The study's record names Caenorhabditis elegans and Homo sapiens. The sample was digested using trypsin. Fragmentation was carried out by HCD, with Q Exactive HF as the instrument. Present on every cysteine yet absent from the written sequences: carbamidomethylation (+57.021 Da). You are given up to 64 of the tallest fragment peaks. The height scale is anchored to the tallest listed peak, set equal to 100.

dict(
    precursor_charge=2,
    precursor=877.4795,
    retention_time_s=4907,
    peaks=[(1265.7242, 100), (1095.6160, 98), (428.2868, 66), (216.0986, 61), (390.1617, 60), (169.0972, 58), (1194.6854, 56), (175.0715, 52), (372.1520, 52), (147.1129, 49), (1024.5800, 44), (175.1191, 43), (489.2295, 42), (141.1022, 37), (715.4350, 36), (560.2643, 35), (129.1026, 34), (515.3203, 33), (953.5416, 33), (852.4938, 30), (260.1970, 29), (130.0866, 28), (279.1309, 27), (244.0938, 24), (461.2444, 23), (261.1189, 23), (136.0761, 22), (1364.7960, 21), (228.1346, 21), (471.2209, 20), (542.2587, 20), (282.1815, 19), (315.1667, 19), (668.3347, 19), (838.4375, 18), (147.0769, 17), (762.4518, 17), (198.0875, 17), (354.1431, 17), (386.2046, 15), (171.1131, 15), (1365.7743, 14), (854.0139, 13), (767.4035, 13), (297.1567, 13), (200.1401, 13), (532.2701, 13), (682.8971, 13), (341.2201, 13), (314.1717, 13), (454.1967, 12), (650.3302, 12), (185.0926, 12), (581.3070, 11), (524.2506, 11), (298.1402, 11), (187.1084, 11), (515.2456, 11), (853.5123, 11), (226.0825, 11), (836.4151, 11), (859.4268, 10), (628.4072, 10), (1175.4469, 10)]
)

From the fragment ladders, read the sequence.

The precursor appears at m/z 877.4795 with charge 2+; its neutral mass is 1752.944 Da.

y ladder (C-terminus first), start = water + proton (19.018):
y1 147.1129: +128.0951 = K
y2 260.1970: +113.0841 = L/I
y4 428.2868: +168.0898 = a mass that would fit A + P
y5 515.3203: +87.0335 = S
y6 628.4072: +113.0869 = L/I
y7 715.4350: +87.0278 = S
y8 852.4938: +137.0588 = H
y9 953.5416: +101.0478 = T
y10 1024.5800: +71.0384 = A
y11 1095.6160: +71.0360 = A
y12 1194.6854: +99.0694 = V
y13 1265.7242: +71.0388 = A
y14 1364.7960: +99.0718 = V
Mass difference, last y ion to MH+: 389.16 = unidentified residues

The b series goes from the N-terminus, and its starting value is a proton (1.007):
b2 175.0715: +174.0642 = perhaps S + S
b4 390.1617: +215.0902 = a mass that would fit N + T, or Q + S
b5 489.2295: +99.0678 = V
b6 560.2643: +71.0348 = A

Putting the steps together: <gap 174.0642><gap 215.0902>VAVAATHSLS<gap 168.0898>LK. This is not a full sequence. Leu and Ile weigh the same, so both are written L.

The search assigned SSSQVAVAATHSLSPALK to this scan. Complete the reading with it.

Gap 174.0642 -> SS (174.064)
Gap 215.0902 -> SQ (215.091)
Gap 168.0898 -> PA (168.090)
Total: 1752.937 Da calculated, 1752.944 Da from the precursor.

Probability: 99%
Explained peaks: y1 = 147.11, y2 = 260.20, y4 = 428.29, y5 = 515.32, y6 = 628.41, y7 = 715.44, y8 = 852.49, y9 = 953.54, y10 = 1024.58, y11 = 1095.62, y12 = 1194.69, y13 = 1265.72, y14 = 1364.80, y14++ = 682.90, b2 = 175.07, b4 = 390.16, b5 = 489.23, b6 = 560.26, y1-H2O = 129.10, y1-NH3 = 130.09, b3-H2O = 244.09, b4-H2O = 372.15, b5-H2O = 471.22, b6-H2O = 542.26, a2 = 147.08, a6 = 532.27, int(PA-CO) = 141.10, int(PA) = 169.10, int(VA) = 171.11, int(SP) = 185.09, int(SQ-H2O) = 198.09, int(QV-CO) = 200.14, int(SQ) = 216.10, int(QV) = 228.13, int(PAL) = 282.18, int(SQV-H2O) = 297.16, int(SQV) = 315.17, int(VAVA) = 341.22, int(SQVA) = 386.20